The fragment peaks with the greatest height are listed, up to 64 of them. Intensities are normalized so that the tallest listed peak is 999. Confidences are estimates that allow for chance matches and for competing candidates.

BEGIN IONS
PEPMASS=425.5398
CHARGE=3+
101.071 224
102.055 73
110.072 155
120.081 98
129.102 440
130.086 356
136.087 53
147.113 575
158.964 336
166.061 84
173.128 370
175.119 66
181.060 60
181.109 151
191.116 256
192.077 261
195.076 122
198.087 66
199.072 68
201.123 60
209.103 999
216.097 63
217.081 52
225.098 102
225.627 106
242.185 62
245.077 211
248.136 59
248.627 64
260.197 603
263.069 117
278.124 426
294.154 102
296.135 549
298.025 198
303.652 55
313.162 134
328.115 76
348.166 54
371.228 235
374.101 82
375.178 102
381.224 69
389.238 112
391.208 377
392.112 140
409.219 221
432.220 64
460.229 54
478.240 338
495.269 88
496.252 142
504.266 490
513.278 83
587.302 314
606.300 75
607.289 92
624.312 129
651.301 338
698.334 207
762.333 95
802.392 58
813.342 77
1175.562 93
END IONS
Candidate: AHSISQM(ox)DELK (99%)
Modified residues: oxidation on M7 | Mass error: +0.2 ppm | Share of listed intensity explained: 76% | Cleavages seen: 9 of 10 | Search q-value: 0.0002
Annotation: immonium Q 101.071 | immonium E 102.055 | immonium H 110.072 | y1-18 129.102 | y1-17 130.086 | y1 147.113 | int SI-28 173.128 | a2 181.109 | int SQ-18 198.087 | int SI 201.123 | b2 209.103 | int SQ 216.097 | int DE-28 217.081 | int HS 225.098 | y2-18 242.185 | int DE 245.077 | b5^2 248.627 | y2 260.197 | int M(ox)D 263.069 | b3-18 278.124 | b3 296.135 | b6-18^2 303.652 | y3-18 371.228 | int M(ox)DE-18 374.101 | a4 381.224 | y3 389.238 | b4-18 391.208 | int M(ox)DE 392.112 | b4 409.219 | b5-18 478.240 | b5 496.252 | y4 504.266 | y5-64 587.302 | b6-18 606.300 | b6-17 607.289 | b6 624.312 | y5 651.301 | y6-17 762.333 | y7-64 802.392

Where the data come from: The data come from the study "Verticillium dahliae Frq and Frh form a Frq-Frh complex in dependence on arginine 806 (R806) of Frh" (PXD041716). Organism(s): Verticillium dahliae JR2. Mycelia grown 2 days in simulated xylem medium in light; GFP-trap pull-down; chloroform-methanol extraction; trypsin digestion with RapiGest; StageTip cleanup; LC-MS/MS on Q Exactive HF (HCD); MaxQuant/Perseus label-free analysis. The sample: strain: JR2; material: mycelium; medium: simulated xylem medium; time: 2 days; extract: GFP pull-down eluate. Digestion enzyme: trypsin. Data acquired on Q Exactive HF. Note that fragments of known charge are reported as if singly charged.